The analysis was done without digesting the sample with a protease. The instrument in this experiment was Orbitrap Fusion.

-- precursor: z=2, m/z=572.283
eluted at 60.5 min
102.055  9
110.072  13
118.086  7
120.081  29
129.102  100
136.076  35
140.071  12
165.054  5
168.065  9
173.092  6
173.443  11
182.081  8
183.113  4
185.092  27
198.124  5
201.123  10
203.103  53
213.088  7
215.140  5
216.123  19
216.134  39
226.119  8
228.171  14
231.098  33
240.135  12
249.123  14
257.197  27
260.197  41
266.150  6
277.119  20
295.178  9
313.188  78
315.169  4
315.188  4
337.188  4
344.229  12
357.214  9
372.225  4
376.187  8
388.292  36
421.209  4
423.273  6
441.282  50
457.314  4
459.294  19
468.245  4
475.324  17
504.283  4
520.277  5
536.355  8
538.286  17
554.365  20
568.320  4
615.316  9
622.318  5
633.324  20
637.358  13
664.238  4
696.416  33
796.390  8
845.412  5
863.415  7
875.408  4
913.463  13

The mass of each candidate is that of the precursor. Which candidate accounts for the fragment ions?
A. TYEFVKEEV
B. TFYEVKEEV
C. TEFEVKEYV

C, that is, TEFEVKEYV. Ion types: b and y; matched: 1 for A, 2 for B and 6 for C.

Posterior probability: 99%
Labelled peaks:
102.06 immonium E
118.09 y1
120.08 immonium F
136.08 immonium Y
203.10 a2
213.09 b2-H2O
231.10 b2
357.21 internal EVK
376.19 internal FEV
421.21 internal KEY
504.28 internal FEVK
520.28 y4-H2O
538.29 y4
637.36 y5
845.41 b7-H2O
863.42 b7
913.46 y7